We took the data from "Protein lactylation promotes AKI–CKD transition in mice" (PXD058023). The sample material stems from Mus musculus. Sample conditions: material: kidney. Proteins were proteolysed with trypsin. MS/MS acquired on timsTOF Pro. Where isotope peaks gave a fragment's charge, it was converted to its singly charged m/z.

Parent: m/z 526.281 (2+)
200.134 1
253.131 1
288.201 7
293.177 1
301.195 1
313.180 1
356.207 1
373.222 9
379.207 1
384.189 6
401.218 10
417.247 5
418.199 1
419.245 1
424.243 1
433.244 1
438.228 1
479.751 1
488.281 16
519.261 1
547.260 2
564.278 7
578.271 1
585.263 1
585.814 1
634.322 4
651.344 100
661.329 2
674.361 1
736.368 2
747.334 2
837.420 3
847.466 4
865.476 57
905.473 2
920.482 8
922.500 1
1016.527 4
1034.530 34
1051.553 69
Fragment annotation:
- 288.201: y2
- 417.247: y3
- 488.281: y4
- 651.344: y5
- 865.476: y6
- 433.244: y6(2+)
- 401.218: b2
- 564.278: b3
- 634.322: y5-17
- 847.466: y6-18
- 424.243: y6-18(2+)
- 384.189: b2-17
- 547.260: b3-17
- 747.334: b5-17
- 373.222: a2
- 1051.553: precursor
Potential peptides:
* WK(hib)YAELR - 90%
Modifications: hydroxyisobutyrylation on K2; Theoretical neutral mass: 1050.5498 Da; Explained intensity: 80%; Backbone bonds with an ion: 5 of 6; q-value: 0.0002; Protein: Unconventional myosin-VI (Myo6, Q64331); Taxon: Mus musculus; Precursor neutral mass: 1050.547 Da; Residues whose order the peaks leave open: L6-R7